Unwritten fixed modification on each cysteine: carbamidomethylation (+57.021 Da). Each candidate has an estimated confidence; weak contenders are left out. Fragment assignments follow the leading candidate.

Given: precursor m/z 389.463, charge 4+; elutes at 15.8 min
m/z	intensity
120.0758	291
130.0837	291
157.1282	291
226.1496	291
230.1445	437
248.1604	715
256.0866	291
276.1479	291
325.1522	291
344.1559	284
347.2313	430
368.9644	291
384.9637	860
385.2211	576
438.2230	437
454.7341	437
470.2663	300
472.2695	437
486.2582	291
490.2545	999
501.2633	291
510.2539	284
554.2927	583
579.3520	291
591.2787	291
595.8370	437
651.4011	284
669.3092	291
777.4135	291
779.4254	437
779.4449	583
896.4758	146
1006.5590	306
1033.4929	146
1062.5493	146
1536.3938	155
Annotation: y2 +TK (248.16), y3 +V (347.23), b2 +KP (226.15), b4 +M[Oxidation]V (472.27), b7 +LGH (779.43), b8++ +E (454.73), b9++ +A (490.25), b11++ +AG (554.29), y1-NH3 (130.08), y2-H2O (230.14), y9-NH3 (896.48), b10-NH3 (1033.49), prec-H2O++++ (384.96), prec-NH3++++ (385.22)
Candidate peptides:
1) KPM[Oxidation]VLGHEAAGTVTK (99%)
PTMs: oxidation on M3
Molecular formula: C67H115N19O21S
Monoisotopic mass: 1553.8236 Da
Share of listed intensity explained: 50%
Measured neutral mass: 1553.823 Da

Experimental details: Protease for the digest: trypsin.